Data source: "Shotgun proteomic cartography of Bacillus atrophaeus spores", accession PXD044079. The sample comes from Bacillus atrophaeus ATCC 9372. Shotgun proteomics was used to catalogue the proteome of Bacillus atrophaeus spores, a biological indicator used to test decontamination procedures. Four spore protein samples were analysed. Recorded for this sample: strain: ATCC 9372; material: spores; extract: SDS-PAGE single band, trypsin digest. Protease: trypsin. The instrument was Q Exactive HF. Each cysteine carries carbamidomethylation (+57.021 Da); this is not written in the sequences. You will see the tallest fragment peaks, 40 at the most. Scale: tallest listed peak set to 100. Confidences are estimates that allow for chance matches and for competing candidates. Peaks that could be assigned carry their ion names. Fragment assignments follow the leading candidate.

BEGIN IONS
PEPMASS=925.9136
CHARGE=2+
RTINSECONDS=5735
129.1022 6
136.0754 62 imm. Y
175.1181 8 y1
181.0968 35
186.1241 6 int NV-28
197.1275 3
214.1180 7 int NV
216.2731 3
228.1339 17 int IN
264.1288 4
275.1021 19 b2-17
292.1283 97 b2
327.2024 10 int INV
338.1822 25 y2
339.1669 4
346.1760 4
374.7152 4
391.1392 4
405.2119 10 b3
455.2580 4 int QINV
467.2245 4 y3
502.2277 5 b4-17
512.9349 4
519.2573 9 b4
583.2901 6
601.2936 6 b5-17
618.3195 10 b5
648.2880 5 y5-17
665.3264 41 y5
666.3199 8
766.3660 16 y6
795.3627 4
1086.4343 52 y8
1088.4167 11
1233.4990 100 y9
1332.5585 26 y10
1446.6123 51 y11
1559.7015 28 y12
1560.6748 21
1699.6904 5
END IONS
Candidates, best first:
* YQINVFCCTPTEYR | 99%
Modified residues: only the fixed ones | Elemental formula: C81H119N21O25S2 | Matched intensity: 83% | Cleavages seen: 10 of 13 | Protein: Acyl-coenzyme A synthetase (BATR1942_12515, A0ABM5LZX6) | Protein positions: 260-273 | Organism: Bacillus atrophaeus | Neutral mass: 1849.813 Da